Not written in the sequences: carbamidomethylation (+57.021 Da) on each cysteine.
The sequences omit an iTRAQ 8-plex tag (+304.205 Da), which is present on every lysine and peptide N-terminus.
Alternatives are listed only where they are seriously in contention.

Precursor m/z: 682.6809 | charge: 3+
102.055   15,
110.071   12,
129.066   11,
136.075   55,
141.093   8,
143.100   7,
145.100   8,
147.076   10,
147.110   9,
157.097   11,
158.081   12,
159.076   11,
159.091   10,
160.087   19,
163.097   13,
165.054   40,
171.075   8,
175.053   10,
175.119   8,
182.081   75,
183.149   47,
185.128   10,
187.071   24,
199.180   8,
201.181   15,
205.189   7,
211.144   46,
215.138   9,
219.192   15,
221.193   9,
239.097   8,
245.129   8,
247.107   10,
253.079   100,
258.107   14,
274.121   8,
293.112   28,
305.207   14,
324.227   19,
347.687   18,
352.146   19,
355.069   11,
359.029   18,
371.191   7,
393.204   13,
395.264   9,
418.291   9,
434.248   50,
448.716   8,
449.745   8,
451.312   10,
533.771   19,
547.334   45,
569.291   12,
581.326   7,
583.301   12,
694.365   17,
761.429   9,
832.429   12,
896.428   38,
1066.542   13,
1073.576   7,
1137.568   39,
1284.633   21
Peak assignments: imm. E 102.055 | imm. Y 136.075 | y1+ 182.081 | internal-AGE 258.107 | y2-H2O+ 293.112 | internal-PII 324.227 | internal-IAGE 371.191 | internal-PIIA 395.264 | b1+ 434.248 | b2+ 547.334 | internal-PIIAGE 581.326 | b3+ 694.365 | b5-CH4SO+ 832.429 | b5+ 896.428 | b7+ 1066.542 | b8-CH4SO+ 1073.576 | b8+ 1137.568 | b9+ 1284.633
ID: EIM[Oxidation]SDLGAFPIIAGEY
Probability: 0.99
Competing matches: none
Modifications: oxidation on M3
Intensity explained: 40%
From protein: Cathepsin D-like protein (C7M84_021052, A0A423SAG9)
Observed mass: 2045.021 Da
Termini: one end was not made by the enzyme
Order taken from the database: S4-D5, L6-G7, P10-E15

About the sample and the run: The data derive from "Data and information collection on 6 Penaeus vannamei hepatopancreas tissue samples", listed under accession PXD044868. The sample derives from Penaeus vannamei. Recorded for this sample: material: hepatopancreas; treatment: white spot syndrome virus infection; time: 12 h post infection. Digestion protease: trypsin. The data come from Q Exactive HF.